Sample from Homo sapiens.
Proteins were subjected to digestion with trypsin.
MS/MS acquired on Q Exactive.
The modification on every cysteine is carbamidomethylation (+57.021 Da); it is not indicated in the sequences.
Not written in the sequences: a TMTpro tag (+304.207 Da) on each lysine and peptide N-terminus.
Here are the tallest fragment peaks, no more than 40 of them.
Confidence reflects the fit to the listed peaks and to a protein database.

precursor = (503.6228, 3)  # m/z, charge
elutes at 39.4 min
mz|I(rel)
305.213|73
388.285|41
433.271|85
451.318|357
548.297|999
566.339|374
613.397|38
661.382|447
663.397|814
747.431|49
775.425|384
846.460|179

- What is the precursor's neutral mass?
  The expression (m/z − 1.00728) × 3 evaluates to 1507.847 Da.

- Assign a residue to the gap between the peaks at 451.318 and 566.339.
  Gap: 115.021 | Match: aspartate (D) | Residue mass: 115.027

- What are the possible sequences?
  1. GADINAPDK (prob. 99%)

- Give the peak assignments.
  305.21 whole tag; 433.27 b2; 451.32 y1; 548.30 b3; 566.34 y2; 661.38 b4; 663.40 y3; 747.43 a5; 775.43 b5; 846.46 b6